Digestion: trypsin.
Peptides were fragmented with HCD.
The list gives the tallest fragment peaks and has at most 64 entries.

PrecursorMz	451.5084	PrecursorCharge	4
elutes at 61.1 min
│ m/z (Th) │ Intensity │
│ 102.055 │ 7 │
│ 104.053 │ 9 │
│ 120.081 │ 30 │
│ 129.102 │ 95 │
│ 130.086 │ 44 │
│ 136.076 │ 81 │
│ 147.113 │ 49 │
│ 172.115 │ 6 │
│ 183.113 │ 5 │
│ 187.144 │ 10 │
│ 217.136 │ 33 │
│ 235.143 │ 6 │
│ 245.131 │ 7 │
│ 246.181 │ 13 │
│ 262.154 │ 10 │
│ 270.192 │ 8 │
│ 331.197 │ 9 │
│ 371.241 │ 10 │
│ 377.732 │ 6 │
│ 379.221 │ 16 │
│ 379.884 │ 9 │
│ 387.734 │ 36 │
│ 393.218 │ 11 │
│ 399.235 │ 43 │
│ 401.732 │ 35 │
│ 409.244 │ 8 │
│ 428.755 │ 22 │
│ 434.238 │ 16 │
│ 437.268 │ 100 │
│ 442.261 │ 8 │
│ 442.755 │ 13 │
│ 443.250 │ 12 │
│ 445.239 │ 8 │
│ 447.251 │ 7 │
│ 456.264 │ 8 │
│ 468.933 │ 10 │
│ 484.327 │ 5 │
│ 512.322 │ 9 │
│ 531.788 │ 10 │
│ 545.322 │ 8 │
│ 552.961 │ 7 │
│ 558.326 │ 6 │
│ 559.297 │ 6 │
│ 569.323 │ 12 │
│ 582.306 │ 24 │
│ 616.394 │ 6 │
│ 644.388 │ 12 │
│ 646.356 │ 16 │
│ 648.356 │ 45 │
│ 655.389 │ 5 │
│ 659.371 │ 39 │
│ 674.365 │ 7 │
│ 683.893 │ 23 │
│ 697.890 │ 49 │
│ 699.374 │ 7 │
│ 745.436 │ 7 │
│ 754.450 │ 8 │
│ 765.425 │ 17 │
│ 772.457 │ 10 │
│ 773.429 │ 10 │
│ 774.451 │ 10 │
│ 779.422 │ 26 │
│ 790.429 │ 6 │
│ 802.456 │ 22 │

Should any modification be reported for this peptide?
None to report.

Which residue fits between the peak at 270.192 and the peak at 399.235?
The difference is 129.043, which corresponds to glutamate (E), residue mass 129.043.

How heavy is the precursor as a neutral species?
Taking the proton mass 1.00728 off the m/z and then multiplying by 4 gives 1802.004 Da.

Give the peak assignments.
147.113 (y1), 246.181 (y2), 409.244 (y3), 582.306 (y10++), 646.356 (y11++), 468.933 (y12+++), 270.192 (b2), 399.235 (b3), 512.322 (b4), 569.323 (b9++), 379.884 (b9+++), 648.356 (b11++), 697.890 (b12++), 779.422 (b13++), 129.102 (y1-H2O), 130.086 (y1-NH3), 371.241 (a3), 484.327 (a4), 447.251 (precursor-NH3++++), 102.055 (immonium E), 136.076 (immonium Y)

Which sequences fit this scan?
1. RLELKERPDTGVYVK - 99%
Likely also present: MLTINPSK (2+), giving 245.131 (b2), 331.197 (y3), 445.239 (y4), 558.326 (y5), 659.371 (y6), 772.457 (y7)